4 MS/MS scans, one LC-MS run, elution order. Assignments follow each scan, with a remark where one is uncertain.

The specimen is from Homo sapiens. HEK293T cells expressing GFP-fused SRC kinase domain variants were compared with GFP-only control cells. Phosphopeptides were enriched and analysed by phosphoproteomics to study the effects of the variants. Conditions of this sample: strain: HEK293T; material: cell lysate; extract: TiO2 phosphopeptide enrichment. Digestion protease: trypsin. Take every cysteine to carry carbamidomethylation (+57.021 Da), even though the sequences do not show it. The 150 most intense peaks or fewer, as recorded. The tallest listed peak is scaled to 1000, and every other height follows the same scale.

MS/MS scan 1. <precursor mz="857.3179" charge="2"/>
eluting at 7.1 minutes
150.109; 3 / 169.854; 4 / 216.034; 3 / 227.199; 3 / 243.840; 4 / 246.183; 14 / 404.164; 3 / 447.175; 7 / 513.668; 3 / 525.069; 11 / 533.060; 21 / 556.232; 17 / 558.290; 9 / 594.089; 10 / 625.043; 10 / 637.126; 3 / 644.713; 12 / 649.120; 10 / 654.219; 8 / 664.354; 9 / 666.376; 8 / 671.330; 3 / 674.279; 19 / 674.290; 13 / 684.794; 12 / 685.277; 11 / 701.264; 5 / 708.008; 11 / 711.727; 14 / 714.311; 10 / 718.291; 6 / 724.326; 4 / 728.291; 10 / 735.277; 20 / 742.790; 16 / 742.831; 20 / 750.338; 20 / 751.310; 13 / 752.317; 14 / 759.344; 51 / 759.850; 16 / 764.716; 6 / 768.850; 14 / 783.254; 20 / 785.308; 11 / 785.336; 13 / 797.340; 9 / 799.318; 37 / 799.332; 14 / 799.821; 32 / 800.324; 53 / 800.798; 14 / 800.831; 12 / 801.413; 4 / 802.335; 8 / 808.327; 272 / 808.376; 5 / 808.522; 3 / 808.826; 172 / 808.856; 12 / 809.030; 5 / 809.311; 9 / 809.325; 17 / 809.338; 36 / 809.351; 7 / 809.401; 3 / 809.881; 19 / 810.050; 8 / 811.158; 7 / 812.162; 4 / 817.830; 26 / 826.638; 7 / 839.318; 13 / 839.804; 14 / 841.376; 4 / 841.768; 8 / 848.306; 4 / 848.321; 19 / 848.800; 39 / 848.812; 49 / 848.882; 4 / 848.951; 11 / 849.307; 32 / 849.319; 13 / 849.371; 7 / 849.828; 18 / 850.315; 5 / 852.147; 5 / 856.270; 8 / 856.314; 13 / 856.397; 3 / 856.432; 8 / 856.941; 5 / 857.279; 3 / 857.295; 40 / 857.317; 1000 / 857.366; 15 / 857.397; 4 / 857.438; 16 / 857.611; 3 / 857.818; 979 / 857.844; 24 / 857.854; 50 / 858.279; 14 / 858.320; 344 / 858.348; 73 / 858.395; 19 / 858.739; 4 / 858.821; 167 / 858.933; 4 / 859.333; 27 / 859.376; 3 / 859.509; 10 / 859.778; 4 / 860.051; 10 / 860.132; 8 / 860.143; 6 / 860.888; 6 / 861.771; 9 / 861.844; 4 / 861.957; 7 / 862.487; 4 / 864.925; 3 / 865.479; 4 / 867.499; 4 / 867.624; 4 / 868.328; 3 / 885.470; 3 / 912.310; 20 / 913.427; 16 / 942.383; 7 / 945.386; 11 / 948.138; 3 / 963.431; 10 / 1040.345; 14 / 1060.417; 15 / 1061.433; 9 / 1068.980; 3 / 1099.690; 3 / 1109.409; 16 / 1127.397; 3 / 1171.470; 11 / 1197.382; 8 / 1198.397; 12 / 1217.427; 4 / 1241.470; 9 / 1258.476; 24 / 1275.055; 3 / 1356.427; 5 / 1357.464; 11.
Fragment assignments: 246.183 y2, 674.279 y6, 802.335 y7, 1060.417 y9, 742.790 y12 2+, 654.219 b5, 783.254 b6, 912.310 b7, 1040.345 b8, 1127.397 b9, 785.308 y7-NH3, 1171.470 y10-H2O, 1258.476 y11-H3PO4, 751.310 y13-H3PO4 2+, 556.232 b5-H3PO4, 685.277 b6-H3PO4, 942.383 b8-H3PO4, 1197.382 b10-NH3, 735.277 b13-H3PO4 2+, 808.327 p-H3PO4 2+, 848.306 p-H2O 2+, 848.800 p-NH3 2+, 857.317 p 2+, 808.826 p-H3PO4 2+ isotope
Peptide: NDKS[Phospho]EEEQSSSS[Phospho]VK
Conf.: 55%
Not ruled out: NDKS[Phospho]EEEQSSS[Phospho]SVK 15%; NDKS[Phospho]EEEQSS[Phospho]SSVK 15%; NDKS[Phospho]EEEQS[Phospho]SSSVK 10%
Species: Homo sapiens | Observed mass: 1712.621 Da

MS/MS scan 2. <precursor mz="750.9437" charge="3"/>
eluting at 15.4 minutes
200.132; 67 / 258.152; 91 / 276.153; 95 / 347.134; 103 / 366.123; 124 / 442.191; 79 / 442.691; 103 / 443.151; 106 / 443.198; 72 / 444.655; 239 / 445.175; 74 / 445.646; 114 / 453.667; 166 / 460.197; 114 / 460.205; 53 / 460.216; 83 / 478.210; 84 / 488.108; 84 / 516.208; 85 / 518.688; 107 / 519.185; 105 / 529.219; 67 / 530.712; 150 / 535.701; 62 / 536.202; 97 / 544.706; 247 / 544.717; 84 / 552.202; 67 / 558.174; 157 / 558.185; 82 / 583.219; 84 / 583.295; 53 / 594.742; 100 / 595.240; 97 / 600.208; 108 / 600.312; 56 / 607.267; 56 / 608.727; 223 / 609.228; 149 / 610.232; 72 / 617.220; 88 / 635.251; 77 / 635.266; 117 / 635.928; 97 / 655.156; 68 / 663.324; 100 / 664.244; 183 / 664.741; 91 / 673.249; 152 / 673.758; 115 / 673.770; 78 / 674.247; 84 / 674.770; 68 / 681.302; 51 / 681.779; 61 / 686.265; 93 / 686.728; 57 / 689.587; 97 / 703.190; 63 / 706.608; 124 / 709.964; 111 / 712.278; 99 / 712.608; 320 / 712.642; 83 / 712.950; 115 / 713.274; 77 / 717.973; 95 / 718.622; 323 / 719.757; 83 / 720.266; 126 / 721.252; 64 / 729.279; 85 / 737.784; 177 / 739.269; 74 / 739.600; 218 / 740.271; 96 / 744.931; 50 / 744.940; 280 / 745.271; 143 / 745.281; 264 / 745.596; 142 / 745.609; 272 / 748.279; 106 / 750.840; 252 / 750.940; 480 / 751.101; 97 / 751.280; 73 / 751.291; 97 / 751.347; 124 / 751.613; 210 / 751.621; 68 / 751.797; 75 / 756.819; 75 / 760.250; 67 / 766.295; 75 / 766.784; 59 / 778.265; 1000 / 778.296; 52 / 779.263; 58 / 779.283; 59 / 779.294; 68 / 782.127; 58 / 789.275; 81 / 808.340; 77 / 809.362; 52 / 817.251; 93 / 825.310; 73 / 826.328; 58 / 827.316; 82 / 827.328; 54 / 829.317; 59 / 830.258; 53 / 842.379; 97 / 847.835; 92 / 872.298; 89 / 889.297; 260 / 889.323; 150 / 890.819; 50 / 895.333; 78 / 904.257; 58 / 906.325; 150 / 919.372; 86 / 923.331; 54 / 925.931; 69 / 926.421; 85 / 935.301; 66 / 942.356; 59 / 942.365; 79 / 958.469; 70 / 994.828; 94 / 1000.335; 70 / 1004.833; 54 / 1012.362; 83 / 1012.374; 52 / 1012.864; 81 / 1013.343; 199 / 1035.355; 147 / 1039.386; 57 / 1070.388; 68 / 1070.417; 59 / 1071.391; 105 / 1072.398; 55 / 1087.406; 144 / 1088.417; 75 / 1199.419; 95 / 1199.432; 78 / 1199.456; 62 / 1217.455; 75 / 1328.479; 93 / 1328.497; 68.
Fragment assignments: 276.153 y2, 478.210 y4, 721.252 y5, 778.265 y6, 906.325 y7, 453.667 y7 2+, 1035.355 y8, 1012.362 y15 2+, 600.312 b5, 1087.406 b8, 608.727 b9 2+, 673.249 b10 2+, 460.197 y4-H2O, 760.250 y6-H2O, 889.297 y7-NH3, 444.655 y7-H2O 2+, 817.251 y12-H2O 2+, 1070.388 b8-NH3, 535.701 b8-NH3 2+, 1199.419 b9-NH3, 600.208 b9-NH3 2+, 1328.479 b10-NH3, 664.244 b10-H2O 2+, 744.940 p-H2O 3+, 750.940 p 3+, 488.108 internal Y[Phospho]DE, 609.228 b9 2+ isotope, 664.741 b10-H2O 2+ isotope, 745.271 p-H2O 3+ isotope, 745.281 p-H2O 3+ isotope, 745.609 p-H2O 3+ 2nd isotope, 751.280 p 3+ isotope, 779.263 y6 isotope, 1012.864 y15 2+ isotope, 1088.417 b8 isotope
Peptide: QVTRDY[Phospho]DEEEQGY[Phospho]DSEK
Conf.: 98%
Molecular formula: C86H129N23O44P2 | Calculated mass: 2249.8039 Da | Species: Homo sapiens | Observed mass: 2249.809 Da | Order taken from the database: Q1-V2, T3-D5, Y6-E8, D14-S15, E16-K17

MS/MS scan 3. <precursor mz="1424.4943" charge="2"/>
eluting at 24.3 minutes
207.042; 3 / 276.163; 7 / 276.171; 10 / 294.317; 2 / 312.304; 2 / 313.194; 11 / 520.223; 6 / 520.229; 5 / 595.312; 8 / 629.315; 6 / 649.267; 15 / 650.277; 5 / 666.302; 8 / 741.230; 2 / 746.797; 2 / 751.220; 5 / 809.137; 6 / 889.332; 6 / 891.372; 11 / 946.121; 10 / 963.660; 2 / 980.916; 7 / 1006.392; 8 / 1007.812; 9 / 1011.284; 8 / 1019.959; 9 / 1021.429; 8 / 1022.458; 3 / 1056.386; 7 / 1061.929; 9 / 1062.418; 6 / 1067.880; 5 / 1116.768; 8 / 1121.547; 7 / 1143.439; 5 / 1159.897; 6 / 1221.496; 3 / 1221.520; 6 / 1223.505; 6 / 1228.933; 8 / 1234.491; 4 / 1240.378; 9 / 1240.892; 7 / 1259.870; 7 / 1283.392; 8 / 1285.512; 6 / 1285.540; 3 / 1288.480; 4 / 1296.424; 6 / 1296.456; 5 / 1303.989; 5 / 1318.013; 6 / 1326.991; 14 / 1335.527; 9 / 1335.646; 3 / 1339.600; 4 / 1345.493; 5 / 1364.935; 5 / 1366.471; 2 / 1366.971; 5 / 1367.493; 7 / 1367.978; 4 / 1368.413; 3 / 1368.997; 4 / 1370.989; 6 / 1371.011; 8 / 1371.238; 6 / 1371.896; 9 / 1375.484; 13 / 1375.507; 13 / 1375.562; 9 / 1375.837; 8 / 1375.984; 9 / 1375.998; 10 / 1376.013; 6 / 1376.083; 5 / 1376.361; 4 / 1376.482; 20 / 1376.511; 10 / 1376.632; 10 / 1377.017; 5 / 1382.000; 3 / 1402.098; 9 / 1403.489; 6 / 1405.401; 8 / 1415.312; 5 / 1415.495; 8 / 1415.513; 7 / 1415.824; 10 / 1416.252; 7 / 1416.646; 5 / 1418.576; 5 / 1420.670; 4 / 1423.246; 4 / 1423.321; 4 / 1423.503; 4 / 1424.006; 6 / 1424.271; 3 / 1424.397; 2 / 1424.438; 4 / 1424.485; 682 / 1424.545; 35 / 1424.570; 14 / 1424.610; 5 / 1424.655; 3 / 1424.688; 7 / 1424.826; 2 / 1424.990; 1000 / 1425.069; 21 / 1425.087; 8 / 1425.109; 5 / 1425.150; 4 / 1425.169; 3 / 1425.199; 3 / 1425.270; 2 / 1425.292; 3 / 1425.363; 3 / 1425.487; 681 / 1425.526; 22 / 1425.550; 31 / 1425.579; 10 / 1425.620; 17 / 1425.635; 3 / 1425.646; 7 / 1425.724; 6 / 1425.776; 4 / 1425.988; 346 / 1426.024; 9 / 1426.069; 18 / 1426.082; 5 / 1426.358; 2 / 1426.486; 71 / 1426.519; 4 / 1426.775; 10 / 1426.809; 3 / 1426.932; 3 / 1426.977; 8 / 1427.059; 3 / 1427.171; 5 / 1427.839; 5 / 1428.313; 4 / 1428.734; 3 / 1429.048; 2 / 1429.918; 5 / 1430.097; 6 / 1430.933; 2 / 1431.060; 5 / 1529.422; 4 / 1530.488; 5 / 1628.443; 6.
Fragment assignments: 520.223 y4, 649.267 y5, 1628.443 y12, 629.315 b6, 891.372 b8, 1006.392 b9, 889.332 y7-H2O, 741.230 y11-H2O 2+, 1530.488 y12-H3PO4, 1285.540 b12-CH4SO, 1418.576 b13-H3PO4, 1375.507 p-H3PO4 2+, 1415.495 p-H2O 2+, 1424.485 p 2+
Peptide: VSALEEDM[Oxidation]DDVES[Phospho]S[Phospho]EEEEEEDEK
Conf.: 85%
Molecular formula: C105H164N24O62P2S | Calculated mass: 2846.9614 Da | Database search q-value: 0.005 | Species: Homo sapiens | Observed mass: 2846.974 Da | Order taken from the database: V1-E6, D7-M8, D10-V11, E12-E18, E20-K23

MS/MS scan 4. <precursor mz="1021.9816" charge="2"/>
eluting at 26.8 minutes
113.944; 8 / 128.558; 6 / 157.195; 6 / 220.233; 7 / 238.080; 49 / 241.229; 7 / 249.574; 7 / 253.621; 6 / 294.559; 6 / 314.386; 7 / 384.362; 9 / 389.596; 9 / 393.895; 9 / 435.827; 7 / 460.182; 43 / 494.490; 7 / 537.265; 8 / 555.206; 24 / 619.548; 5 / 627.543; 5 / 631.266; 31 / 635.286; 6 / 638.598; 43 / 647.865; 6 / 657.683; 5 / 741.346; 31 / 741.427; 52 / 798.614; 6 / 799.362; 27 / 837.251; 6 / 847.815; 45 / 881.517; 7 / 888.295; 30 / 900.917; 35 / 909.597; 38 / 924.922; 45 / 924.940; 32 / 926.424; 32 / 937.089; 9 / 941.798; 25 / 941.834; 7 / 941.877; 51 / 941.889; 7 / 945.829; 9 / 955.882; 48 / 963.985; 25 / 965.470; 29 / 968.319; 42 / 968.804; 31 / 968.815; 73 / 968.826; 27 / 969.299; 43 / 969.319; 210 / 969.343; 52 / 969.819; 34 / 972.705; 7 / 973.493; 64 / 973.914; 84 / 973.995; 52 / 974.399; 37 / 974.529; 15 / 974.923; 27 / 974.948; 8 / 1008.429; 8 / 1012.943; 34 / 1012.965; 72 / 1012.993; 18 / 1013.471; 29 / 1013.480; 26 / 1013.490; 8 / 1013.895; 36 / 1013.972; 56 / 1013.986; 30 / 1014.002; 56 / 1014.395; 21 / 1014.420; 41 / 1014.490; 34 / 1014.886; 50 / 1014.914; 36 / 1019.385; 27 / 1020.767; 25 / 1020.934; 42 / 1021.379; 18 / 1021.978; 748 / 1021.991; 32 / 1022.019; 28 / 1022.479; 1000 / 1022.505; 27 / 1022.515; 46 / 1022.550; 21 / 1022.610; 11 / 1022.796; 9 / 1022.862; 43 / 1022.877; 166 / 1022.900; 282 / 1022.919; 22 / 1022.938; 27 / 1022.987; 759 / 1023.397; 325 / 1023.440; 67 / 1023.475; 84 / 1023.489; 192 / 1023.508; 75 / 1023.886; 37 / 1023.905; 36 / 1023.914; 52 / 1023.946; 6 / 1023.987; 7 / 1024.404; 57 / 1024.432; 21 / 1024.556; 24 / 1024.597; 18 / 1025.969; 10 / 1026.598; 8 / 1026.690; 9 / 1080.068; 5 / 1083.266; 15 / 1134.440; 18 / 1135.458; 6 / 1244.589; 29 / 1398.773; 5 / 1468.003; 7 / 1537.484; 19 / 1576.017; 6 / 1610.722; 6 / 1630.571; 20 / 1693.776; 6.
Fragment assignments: 741.427 y7, 1244.589 y12, 631.266 b5, 799.362 b7, 1134.440 b10, 926.424 b18-NH3 2+, 1012.965 p-H2O 2+, 1013.480 p-NH3 2+, 1021.978 p 2+, 1013.471 p-H2O 2+ isotope, 1022.479 p 2+ isotope
Peptide: EESREPAPAS[Phospho]PAPAGVEIR
Conf.: 60%
Observed mass: 2041.949 Da